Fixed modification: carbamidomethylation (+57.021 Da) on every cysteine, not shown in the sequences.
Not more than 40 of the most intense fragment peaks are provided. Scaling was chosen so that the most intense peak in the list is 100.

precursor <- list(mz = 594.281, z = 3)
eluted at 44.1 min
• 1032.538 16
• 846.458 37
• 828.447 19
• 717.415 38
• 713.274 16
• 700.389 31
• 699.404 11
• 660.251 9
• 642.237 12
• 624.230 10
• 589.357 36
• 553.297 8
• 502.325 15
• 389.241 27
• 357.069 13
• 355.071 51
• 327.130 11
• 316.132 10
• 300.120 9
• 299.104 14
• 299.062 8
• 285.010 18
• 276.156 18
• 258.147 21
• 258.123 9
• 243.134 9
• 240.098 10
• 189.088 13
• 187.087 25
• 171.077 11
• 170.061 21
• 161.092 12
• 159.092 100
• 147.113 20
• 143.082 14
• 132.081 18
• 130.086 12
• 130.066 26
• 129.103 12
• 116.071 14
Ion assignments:
- y1 +K, 147.113
- y2 +E, 276.156
- y3 +L, 389.241
- y4 +L, 502.325
- y5 +S, 589.357
- y6 +Q, 717.415
- y7 +E, 846.458
- y8 +W, 1032.538
- b2 +ST, 189.088
- y1-H2O, 129.103
- y1-NH3, 130.086
- y2-H2O, 258.147
- y6-H2O, 699.404
- y6-NH3, 700.389
- y7-H2O, 828.447
- b2-H2O, 171.077
- b3-H2O, 300.120
- b7-H2O, 660.251
- a2, 161.092
- internal-AA, 143.082
- internal-LE, 243.134
- internal-AW, 258.123
- internal-WE, 316.132
- immonium W, 159.092
Top hit: STEDSSAAWEQSLLEK 0.99
Modifications: none; Monoisotopic mass: 1779.8163 Da; Cleavages seen: 9 of 15; Measured neutral mass: 1779.821 Da; Stretches of unproven order: S1-T2, E3-A8

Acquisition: Source organism: Homo sapiens. The data were collected using HCD fragmentation.